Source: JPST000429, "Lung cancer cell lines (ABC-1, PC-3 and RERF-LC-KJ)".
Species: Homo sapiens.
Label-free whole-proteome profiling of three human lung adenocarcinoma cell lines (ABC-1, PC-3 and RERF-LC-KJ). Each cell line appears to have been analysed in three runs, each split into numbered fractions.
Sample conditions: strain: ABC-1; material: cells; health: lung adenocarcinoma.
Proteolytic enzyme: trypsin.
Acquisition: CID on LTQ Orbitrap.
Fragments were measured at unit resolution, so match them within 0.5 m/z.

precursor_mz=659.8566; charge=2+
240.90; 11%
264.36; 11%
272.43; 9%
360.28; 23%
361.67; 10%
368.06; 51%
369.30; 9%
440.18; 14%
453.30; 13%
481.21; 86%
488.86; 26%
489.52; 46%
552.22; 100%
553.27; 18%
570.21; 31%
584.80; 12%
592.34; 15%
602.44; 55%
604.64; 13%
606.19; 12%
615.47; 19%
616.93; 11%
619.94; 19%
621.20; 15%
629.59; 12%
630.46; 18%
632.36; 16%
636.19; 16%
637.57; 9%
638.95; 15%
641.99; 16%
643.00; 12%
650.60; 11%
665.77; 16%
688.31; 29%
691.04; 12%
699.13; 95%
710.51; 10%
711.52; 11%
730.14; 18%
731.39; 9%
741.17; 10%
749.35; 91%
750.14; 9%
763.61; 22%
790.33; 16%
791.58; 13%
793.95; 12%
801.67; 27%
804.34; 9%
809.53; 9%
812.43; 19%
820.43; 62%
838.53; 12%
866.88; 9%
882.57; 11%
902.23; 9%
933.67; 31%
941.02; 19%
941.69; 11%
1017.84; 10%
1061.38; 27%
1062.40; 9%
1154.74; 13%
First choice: EQQLAFLENVK (0.99)
Mods: none
Theoretical neutral mass: 1317.6929 Da
Observed mass: 1317.699 Da
Residues the ladder does not order: E1-Q2, N9-K11
What each peak is:
ion	m/z
y3 +NVK	360.28
y4 +E	489.52
y5 +L	602.44
y6 +F	749.35
y7 +A	820.43
y8 +L	933.67
y9 +Q	1061.38
b5	570.21
b3-H2O	368.06
b4-H2O	481.21
b5-H2O	552.22
b7-H2O	812.43
y9+i	1062.40